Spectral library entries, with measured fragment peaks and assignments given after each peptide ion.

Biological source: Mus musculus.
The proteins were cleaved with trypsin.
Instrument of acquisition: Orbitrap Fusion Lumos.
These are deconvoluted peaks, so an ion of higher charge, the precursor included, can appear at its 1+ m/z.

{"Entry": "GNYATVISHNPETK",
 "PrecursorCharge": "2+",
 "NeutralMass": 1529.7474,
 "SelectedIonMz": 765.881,
 "Mz": [129.102,130.086,136.075,147.113,155.046,172.071,173.129,178.053,178.285,225.098,230.150,235.108,248.161,252.110,290.113,307.142,318.108,318.146,335.136,339.142,359.191,361.152,389.147,406.174,444.188,452.228,456.247,462.197,463.245,472.185,474.257,489.210,490.199,507.221,517.241,543.259,551.293,571.261,588.290,606.291,652.342,702.385,723.378,725.360,748.361,757.377,794.388,812.391,878.433,907.463,925.474,1007.528,1024.543,1026.569,1057.506,1107.590,1108.571,1125.592,1179.620,1196.629,1283.610,1284.593,1359.694,1532.770],
 "intensity": [0.07,0.05,0.37,0.06,0.05,0.27,0.03,0.06,0.06,0.07,0.03,0.06,0.25,0.07,0.13,0.06,0.04,0.05,0.53,0.06,0.05,0.10,0.08,0.09,0.03,0.13,0.04,0.05,0.04,0.07,0.54,0.07,0.10,0.05,0.03,0.05,0.10,0.15,0.38,0.10,0.17,0.04,0.06,0.23,0.04,0.09,0.03,0.69,0.06,0.10,1.00,0.03,0.45,0.03,0.17,0.04,0.04,0.94,0.04,0.50,0.05,0.04,0.10,0.12],
 "ion": ["y1-H2O","y1-NH3","Imm-Y","y1","b2-NH3","b2","","","","internal-SH","y2-H2O","internal-YA","y2","internal-HN","","a3","b3-NH3","","b3","internal-SHN","y3-H2O","","b4-NH3","b4","","internal-ISHN","y4-H2O","","y8++","","y4","b5-H2O","b5-NH3","b5","","","","","","b6","","","","y6","","p-NH3++","y7-H2O","y7","","y8-H2O","y8","","y9","","b10","y10-H2O","y10-NH3","y10","","y11","b12","","y12",""]}
Posterior probability: 0.99